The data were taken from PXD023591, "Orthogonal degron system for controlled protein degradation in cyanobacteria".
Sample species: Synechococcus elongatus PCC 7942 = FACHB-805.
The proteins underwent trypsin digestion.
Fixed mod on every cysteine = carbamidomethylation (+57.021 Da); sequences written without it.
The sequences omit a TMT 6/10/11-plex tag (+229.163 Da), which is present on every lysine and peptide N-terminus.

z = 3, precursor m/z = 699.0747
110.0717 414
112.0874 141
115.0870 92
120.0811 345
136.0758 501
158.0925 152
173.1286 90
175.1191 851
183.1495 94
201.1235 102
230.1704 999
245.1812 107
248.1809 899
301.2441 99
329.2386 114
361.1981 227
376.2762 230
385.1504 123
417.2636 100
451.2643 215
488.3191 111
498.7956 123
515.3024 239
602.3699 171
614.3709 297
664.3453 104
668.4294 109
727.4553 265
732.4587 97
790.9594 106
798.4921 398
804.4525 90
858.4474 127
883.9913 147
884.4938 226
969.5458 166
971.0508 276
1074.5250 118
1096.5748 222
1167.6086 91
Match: VGEVLAIAPDRQELTVR - 99%
Elemental formula: C89[13C]4H160N25[15N]O28
Theoretical neutral mass: 2094.2000 Da
Error: +1.1 ppm
Bond coverage: 8 of 16
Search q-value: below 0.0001
Organism: Synechococcus elongatus
Observed mass: 2094.202 Da
Explained peaks:
175.1191,y1
488.3191,y4
451.2643,y7++
790.9594,y14++
883.9913,y16++
329.2386,b1
515.3024,b3
614.3709,b4
727.4553,b5
798.4921,b6
804.4525,b13++
158.0925,y1-NH3
884.4938,y7-NH3
1096.5748,y9-NH3
1167.6086,y10-NH3
301.2441,a1
112.0874,Imm-R-NH3
230.1704,tag ion